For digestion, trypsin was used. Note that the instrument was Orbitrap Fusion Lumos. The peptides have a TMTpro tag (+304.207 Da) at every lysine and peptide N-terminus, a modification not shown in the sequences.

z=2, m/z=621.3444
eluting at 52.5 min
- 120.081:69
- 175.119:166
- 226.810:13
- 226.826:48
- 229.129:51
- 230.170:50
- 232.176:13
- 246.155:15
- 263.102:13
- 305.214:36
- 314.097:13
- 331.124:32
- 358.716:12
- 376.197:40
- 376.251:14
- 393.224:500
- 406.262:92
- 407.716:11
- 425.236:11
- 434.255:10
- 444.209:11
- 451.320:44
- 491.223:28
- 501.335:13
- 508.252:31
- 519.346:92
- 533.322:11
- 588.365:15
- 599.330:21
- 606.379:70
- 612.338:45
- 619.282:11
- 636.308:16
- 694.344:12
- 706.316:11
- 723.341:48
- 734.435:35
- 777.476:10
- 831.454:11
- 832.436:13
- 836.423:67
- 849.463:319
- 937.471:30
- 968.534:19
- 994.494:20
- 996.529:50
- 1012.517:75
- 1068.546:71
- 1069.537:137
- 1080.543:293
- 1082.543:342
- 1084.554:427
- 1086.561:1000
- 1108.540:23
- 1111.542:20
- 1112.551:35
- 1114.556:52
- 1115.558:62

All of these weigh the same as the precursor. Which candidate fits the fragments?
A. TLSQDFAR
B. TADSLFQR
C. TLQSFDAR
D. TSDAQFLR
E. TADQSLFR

Best fit: A
In terms of matched b and y ions, the counts are 13 for A, 3 for B, 9 for C, 3 for D and 3 for E.

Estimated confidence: 0.99
Marked peaks:
mz,ion
175.119,y1
246.155,y2
393.224,y3
508.252,y4
636.308,y5
723.341,y6
836.423,y7
406.262,b1
519.346,b2
606.379,b3
734.435,b4
849.463,b5
996.529,b6
229.129,y2-NH3
376.197,y3-NH3
491.223,y4-NH3
619.282,y5-NH3
706.316,y6-NH3
501.335,b2-H2O
588.365,b3-H2O
831.454,b5-H2O
832.436,b5-NH3
968.534,a6
612.338,parent-H2O++
331.124,internal SQD
444.209,internal LSQD
120.081,imm F
305.214,whole tag